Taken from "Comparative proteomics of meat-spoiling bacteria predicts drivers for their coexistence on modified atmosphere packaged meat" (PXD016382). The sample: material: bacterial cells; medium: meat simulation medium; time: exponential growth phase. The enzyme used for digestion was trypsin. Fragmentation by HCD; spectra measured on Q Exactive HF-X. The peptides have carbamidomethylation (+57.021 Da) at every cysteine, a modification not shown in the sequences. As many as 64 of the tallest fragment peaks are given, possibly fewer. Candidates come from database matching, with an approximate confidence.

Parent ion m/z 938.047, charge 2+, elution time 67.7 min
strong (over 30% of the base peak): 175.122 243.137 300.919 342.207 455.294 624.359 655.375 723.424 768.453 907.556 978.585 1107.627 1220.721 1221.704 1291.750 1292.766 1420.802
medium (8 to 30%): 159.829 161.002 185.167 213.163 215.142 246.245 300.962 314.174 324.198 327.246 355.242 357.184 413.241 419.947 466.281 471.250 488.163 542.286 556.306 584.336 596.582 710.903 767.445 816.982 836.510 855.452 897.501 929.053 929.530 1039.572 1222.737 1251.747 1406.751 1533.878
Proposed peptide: EIVIEALEAALVSAYKR (prob. 0.99)
Modifications: none; Matched intensity: 75%; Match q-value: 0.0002; Order not fixed by the main ion series: E1-I2, S13-A14, Y15-K16
Identified fragments:
| m/z | ion |
|---|---|
| 175.122 | y1 |
| 466.281 | y3 |
| 624.359 | y5 |
| 723.424 | y6 |
| 836.510 | y7 |
| 907.556 | y8 |
| 978.585 | y9 |
| 1107.627 | y10 |
| 1220.721 | y11 |
| 1291.750 | y12 |
| 1420.802 | y13 |
| 710.903 | y13^2+ |
| 1533.878 | y14 |
| 767.445 | y14^2+ |
| 816.982 | y15^2+ |
| 243.137 | b2 |
| 342.207 | b3 |
| 455.294 | b4 |
| 584.336 | b5 |
| 655.375 | b6 |
| 768.453 | b7 |
| 897.501 | b8 |
| 1039.572 | b10 |
| 1251.747 | b12 |
| 324.198 | b3-18 |
| 215.142 | a2 |
| 929.053 | precursor-18^2+ |
| 929.530 | precursor-17^2+ |
| 185.167 | int(IV-28) |
| 213.163 | int(IV) |
| 314.174 | int(IEA) |
| 413.241 | int(VIEA) |